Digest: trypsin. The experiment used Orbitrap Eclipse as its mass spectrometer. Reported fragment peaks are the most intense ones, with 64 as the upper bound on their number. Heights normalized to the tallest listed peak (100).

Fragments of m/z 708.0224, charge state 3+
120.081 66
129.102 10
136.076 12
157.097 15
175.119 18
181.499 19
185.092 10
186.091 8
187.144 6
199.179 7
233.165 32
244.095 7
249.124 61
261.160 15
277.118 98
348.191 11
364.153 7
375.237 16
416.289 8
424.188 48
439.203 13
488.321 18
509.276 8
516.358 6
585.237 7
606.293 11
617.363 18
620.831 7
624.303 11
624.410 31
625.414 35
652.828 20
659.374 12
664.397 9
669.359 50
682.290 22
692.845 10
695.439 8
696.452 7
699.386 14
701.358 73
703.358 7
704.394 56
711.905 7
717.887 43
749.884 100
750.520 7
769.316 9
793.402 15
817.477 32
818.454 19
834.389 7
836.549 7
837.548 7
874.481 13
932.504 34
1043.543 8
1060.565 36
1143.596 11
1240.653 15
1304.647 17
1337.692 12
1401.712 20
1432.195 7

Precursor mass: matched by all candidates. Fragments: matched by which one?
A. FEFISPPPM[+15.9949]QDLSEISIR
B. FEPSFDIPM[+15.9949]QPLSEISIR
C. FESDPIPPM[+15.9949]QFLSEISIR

The answer is A, FEFISPPPM[+15.9949]QDLSEISIR.

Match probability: 99%
Peak identities: 120.081: F immonium | 157.097: int SP-CO | 175.119: y1+ | 185.092: int SP | 233.165: int FI-CO | 244.095: int QD | 249.124: a2+ | 261.160: int FI | 277.118: b2+ | 348.191: int FIS | 375.237: y3+ | 424.188: b3+ | 439.203: int PPPM[+15.9949] | 488.321: y4+ | 585.237: int PPM[+15.9949]QD | 606.293: b5-H2O+ | 617.363: y5+ | 620.831: y11-CH4SO++ | 624.303: b5+ | 652.828: y11++ | 669.359: y12-CH4SO++ | 682.290: int PPPM[+15.9949]QD | 692.845: y12-NH3++ | 701.358: y12++ | 704.394: y6+ | 717.887: y13-CH4SO++ | 749.884: y13++ | 793.402: y14++ | 817.477: y7+ | 932.504: y8+ | 1043.543: y9-NH3+ | 1060.565: y9+ | 1143.596: y10-CH4SO+ | 1240.653: y11-CH4SO+ | 1304.647: y11+ | 1401.712: y12+